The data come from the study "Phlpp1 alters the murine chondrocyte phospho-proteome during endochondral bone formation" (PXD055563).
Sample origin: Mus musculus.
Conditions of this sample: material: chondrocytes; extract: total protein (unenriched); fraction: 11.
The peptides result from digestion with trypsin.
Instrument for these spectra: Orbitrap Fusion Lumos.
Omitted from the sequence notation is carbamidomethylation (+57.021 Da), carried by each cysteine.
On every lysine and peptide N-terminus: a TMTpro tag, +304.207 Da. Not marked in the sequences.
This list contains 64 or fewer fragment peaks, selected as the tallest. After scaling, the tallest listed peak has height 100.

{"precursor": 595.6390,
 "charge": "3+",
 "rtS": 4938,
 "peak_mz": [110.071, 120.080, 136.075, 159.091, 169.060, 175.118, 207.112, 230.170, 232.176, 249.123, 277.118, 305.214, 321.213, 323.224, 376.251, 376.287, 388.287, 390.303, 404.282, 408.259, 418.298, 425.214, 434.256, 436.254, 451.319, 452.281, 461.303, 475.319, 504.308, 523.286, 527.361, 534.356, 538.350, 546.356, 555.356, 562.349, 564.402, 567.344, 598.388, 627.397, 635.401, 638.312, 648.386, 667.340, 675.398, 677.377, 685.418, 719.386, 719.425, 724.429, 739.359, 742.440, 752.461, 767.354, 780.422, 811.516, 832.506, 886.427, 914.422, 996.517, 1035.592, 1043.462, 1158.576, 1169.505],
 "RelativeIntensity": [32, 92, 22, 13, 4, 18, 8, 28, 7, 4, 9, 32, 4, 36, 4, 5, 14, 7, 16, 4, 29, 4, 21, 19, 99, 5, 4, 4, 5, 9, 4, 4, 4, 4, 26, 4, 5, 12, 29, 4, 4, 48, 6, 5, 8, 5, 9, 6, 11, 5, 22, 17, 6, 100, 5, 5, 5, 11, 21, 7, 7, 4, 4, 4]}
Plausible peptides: {"MSDEFEGSFK": 0.99}
Calculated mass: 1783.8948 Da
Bonds covered: 9 of 9
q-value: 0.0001
Residues the ladder does not order: none
Peak labels: 451.319 [y1] | 598.388 [y2] | 685.418 [y3] | 742.440 [y4] | 436.254 [b1] | 523.286 [b2] | 638.312 [b3] | 767.354 [b4] | 914.422 [b5] | 1043.462 [b6] | 724.429 [y4-H2O] | 1169.505 [b8-H2O] | 408.259 [a1] | 739.359 [a4] | 886.427 [a5] | 249.123 [internal EF-CO] | 277.118 [internal EF] | 120.080 [Imm-F] | 305.214 [whole tag]